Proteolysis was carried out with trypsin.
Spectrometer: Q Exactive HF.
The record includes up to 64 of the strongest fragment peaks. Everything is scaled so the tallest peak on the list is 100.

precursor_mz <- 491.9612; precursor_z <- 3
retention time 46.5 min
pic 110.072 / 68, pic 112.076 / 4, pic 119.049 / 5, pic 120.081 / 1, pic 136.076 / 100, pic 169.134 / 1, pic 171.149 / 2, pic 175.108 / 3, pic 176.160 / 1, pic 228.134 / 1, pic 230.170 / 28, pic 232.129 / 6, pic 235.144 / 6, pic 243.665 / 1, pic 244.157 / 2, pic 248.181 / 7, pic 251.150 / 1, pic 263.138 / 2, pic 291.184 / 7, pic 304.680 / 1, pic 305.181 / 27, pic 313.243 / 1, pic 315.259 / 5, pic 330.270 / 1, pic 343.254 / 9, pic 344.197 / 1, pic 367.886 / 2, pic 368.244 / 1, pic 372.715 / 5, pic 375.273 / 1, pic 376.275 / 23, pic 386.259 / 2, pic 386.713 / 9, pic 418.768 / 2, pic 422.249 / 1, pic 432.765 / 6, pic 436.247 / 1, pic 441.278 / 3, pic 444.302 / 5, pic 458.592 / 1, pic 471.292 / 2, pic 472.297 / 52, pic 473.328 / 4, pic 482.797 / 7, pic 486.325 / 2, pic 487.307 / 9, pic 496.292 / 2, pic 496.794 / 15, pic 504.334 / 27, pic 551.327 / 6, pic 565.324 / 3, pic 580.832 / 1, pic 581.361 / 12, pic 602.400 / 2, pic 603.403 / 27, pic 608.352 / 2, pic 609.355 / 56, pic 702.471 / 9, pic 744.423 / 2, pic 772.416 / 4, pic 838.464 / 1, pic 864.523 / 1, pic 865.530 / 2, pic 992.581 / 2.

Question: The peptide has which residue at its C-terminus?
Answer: Lysine, K.

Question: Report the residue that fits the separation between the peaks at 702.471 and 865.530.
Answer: The spacing of 163.059 matches tyrosine (Y), whose residue mass is 163.063.

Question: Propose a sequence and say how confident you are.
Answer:
#1 (tmt)-IEHYVVQK(tmt) (99%)

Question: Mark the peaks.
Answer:
136.076: Imm-Y
110.072: Imm-H
609.355: b_3
472.297: b_2
230.170: whole tag
305.181: b_3++
504.334: y_2
603.403: y_3
376.275: y_1
581.361: a_3
702.471: y_4
386.713: b_4++
343.254: b_1
487.307: y_2-NH3
235.144: int. YV-CO
315.259: a_1
444.302: a_2
772.416: b_4
744.423: a_4
486.325: y_2-H2O
263.138: int. YV
865.530: y_5
244.157: y_2-NH3++
436.247: b_5++
228.134: int. VQ

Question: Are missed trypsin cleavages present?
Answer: No site was missed.

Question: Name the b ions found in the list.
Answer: b1, b2, b3, b4 and b5.